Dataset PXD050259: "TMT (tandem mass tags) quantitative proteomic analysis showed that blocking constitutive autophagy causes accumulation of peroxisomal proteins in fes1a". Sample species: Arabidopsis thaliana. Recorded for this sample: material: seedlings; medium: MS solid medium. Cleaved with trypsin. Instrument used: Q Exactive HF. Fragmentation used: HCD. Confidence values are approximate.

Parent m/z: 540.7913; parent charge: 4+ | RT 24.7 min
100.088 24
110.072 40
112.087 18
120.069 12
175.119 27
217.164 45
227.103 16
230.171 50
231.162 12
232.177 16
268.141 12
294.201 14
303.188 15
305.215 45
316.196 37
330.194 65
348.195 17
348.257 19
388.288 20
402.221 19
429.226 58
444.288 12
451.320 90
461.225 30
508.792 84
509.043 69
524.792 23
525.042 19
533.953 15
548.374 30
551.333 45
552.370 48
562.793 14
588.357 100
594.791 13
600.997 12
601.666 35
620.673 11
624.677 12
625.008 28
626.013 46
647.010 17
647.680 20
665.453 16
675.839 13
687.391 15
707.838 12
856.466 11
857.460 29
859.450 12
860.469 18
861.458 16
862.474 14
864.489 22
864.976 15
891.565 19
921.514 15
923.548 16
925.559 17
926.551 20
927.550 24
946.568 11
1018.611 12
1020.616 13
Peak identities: 451.320 (y1), 552.370 (y2), 665.453 (y3), 588.357 (y7++), 231.162 (b1++), 524.792 (p-CH4SO++++), 112.087 (R-NH3 immonium), 305.215 (tag ion), 525.042 (p-CH4SO++++ iso1)
Peptide: [TMTpro]-RM[Oxidation]DM[Oxidation]DQRPELTK[TMTpro] 90%
Mass error: +1.7 ppm | Bond coverage: 5 of 11 | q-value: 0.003 | Order taken from the database: M2-D5, Q6-E9